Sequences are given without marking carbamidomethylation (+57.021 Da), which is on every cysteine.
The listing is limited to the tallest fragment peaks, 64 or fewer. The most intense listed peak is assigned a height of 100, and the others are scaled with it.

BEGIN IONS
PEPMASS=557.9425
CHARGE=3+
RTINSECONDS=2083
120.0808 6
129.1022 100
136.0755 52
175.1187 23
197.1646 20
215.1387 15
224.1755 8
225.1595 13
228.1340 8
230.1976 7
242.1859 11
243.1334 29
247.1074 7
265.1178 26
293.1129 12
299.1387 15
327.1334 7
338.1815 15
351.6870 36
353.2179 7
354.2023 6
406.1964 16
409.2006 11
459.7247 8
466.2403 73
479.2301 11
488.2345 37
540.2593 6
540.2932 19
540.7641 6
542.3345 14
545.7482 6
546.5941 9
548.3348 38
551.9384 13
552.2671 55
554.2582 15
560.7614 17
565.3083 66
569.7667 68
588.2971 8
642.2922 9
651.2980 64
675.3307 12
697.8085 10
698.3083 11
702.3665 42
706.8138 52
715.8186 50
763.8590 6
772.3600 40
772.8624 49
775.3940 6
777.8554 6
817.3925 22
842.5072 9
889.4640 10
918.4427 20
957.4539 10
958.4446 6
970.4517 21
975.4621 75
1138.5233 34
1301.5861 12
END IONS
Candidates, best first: {"KLEYYGTDHVQYR": 0.99}
PTMs: none
Mass error: +0.2 ppm
Matched intensity: 79%
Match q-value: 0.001
From protein: Lysozyme (Lp19_1202, A0A165RVQ5)
Residues: 471-483
Specificity: one end was not made by the enzyme
Peak identities:
y8 975.4621
y3 466.2403
y9(2+) 569.7667
y4 565.3083
y10(2+) 651.2980
prec-17(3+) 552.2671
y11-18(2+) 706.8138
immonium Y 136.0755
y11(2+) 715.8186
y12(2+) iso1 772.8624
y5 702.3665
y12(2+) 772.3600
y8(2+) 488.2345
y5(2+) 351.6870
y9 1138.5233
LE internal 243.1334
EY-28 internal 265.1178
y1 175.1187
y6 817.3925
b8 970.4517
y7 918.4427
y9-18(2+) 560.7614
LEY internal 406.1964
y2 338.1815
YY-28 internal 299.1387
LE-28 internal 215.1387
b9(2+) 554.2582
prec-18(3+) 551.9384
b2-17 225.1595
EY internal 293.1129
y10 1301.5861
y6(2+) 409.2006
b2 242.1859
y8-18(2+) 479.2301
y8-18 957.4539
y10-18(2+) 642.2922
VQ internal 228.1340
b2-18 224.1755
y7(2+) 459.7247
YY internal 327.1334
b3-18 353.2179
y8-17 958.4446
b9-17(2+) 545.7482
b3-17 354.2023

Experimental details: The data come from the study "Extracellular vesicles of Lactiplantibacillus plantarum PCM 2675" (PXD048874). The proteins were cleaved with trypsin. The data come from Q Exactive HF.